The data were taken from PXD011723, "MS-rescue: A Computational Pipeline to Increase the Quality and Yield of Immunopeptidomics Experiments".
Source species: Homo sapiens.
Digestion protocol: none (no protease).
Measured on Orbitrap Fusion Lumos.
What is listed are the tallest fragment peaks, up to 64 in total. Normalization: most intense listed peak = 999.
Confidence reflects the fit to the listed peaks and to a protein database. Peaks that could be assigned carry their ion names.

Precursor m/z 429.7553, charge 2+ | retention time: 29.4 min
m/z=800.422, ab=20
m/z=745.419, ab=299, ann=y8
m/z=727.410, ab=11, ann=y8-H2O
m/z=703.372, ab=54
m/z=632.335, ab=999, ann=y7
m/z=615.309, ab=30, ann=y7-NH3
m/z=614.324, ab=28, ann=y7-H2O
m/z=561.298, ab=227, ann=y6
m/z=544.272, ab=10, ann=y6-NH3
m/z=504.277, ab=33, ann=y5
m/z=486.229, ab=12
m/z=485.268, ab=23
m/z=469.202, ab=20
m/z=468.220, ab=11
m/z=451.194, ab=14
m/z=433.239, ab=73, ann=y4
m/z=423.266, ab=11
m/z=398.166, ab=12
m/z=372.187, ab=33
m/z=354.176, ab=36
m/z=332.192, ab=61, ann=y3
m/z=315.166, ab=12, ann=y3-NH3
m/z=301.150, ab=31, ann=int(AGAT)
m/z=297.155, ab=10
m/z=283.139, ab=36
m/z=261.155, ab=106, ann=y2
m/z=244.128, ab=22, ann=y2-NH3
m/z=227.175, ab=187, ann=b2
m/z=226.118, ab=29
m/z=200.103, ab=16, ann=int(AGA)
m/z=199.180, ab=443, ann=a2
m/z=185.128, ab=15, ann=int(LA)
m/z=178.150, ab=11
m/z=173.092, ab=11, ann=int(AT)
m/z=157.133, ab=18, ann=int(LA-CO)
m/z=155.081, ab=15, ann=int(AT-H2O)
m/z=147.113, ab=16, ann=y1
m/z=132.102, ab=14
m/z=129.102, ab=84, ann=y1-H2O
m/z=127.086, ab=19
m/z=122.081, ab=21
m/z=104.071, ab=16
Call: ILAGATANK
Confidence: near certain, 99%
Other contenders: none
Modifications: none
Explained intensity: 87%
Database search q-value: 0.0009
Protein's organism: Homo sapiens